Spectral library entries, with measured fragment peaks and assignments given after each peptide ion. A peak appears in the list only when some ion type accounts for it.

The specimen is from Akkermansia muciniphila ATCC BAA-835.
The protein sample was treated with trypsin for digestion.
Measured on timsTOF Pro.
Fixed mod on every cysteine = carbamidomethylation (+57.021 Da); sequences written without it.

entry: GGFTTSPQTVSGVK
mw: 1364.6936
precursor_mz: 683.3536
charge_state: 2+
m_z: [262.117, 303.205, 345.156, 363.165, 390.235, 408.236, 443.242, 446.201, 464.211, 489.300, 523.245, 533.231, 543.789, 551.243, 552.793, 590.348, 626.331, 718.404, 815.459, 902.495, 976.467, 1003.541, 1104.584, 1234.636]
ab: [4, 4, 15, 16, 10, 4, 5, 20, 9, 7, 7, 17, 6, 16, 8, 9, 6, 7, 100, 4, 4, 36, 4, 4]
ion: ["b3", "y3", "b4-18", "b4", "y4", "y8(2+)", "y9-17(2+)", "b5-18", "b5", "y5", "a6", "b6-18", "y11-18(2+)", "b6", "y11(2+)", "y6", "y12(2+)", "y7", "y8", "y9", "b10", "y10", "y11", "y12-17"]
Match confidence: confident